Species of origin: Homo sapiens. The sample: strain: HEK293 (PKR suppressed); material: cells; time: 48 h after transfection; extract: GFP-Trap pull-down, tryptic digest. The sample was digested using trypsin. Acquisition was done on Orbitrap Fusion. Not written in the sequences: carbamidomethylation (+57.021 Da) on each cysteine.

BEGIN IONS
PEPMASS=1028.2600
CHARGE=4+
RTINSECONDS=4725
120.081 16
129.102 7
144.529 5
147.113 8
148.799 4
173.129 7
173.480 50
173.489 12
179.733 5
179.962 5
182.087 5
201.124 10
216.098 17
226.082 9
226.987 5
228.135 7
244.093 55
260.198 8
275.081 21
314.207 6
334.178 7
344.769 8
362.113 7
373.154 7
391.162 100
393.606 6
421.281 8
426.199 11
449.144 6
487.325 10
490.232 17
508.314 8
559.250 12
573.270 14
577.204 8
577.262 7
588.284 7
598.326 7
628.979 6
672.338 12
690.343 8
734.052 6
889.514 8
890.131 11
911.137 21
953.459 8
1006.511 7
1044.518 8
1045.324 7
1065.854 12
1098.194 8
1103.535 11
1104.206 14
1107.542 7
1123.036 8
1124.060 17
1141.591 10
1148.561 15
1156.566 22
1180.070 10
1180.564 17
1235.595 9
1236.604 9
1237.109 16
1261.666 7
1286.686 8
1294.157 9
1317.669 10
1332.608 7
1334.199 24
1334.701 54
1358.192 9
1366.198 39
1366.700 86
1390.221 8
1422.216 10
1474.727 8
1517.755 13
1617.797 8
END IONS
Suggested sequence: NEFVSLINCSSQPPLISHGIGKDVESCHDM[+15.9949]AALNILK, probability 90%
Molecular formula: C176H285N49O58S3; Theoretical neutral mass: 4109.0020 Da; Precursor error: +2.2 ppm; Backbone bonds with an ion: 12 of 36; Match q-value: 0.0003; Residues whose order the peaks leave open: N1-E2, I7-Q12, P14-C27, H28-D29, M30-L33, N34-I35
Ion assignments: 120.081 immonium F | 129.102 y1-H2O | 147.113 y1 | 216.098 a2 | 226.082 b2-H2O | 228.135 internal GIG | 244.093 b2 | 260.198 y2 | 314.207 internal SLI | 334.178 internal FVS | 362.113 internal NCS | 373.154 b3-H2O | 391.162 b3 | 421.281 internal PPLI | 449.144 internal NCSS | 487.325 y4 | 490.232 b4 | 508.314 internal PPLIS | 559.250 b5-H2O | 577.262 b5 | 672.338 b6-H2O | 690.343 b6 | 889.514 y8 | 911.137 y25+++ | 1006.511 y18-H2O++ | 1103.535 y20-H2O++ | 1141.591 y10 | 1317.669 y24++ | 1334.199 y25-CH4SO++ | 1334.701 y25-CH4SO++ M+1 | 1366.198 y25++ | 1366.700 y25++ M+1